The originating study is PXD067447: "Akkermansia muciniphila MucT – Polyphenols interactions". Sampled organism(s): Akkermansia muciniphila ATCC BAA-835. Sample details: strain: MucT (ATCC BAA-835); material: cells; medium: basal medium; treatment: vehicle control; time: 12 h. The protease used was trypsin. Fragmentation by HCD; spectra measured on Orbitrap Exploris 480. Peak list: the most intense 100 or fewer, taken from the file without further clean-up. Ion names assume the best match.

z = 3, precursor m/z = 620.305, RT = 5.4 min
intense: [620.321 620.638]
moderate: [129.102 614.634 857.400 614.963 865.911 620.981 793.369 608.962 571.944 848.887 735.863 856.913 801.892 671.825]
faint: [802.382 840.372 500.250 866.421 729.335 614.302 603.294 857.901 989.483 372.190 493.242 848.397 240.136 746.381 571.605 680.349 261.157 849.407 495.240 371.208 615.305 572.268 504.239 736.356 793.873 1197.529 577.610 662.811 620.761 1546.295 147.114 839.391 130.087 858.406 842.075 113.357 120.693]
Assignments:
147.114 y1 +K
261.157 y2 +N
504.239 y4 +DQ
746.381 y6 +NK
989.483 y8 +DQ
495.240 y8++
680.349 y11++ +QNK
801.892 y13++ +QD
865.911 y14++ +Q
577.610 y14+++
500.250 b4
493.242 b8++
735.863 b12++
856.913 b14++ +QN
129.102 y1-H2O
130.087 y1-NH3
371.208 y3-H2O
372.190 y3-NH3
857.400 y7-NH3
671.825 y11-NH3++
729.335 y12-NH3++
793.369 y13-NH3++
240.136 b2-NH3
848.397 b14-NH3++
614.302 precursor-H2O+++
614.634 precursor-NH3+++
793.873 y13-NH3++ 13C
858.406 y7-NH3 13C
Candidate sequences:
1. KQQDQNKDQNKDQNK (near certain, 99%)
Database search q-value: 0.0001; Source protein: von Willebrand factor type A (Amuc_1777, B2UMN9); Taxon: Akkermansia muciniphila; Order taken from the database: Q3-D4, Q5-K7, N10-K11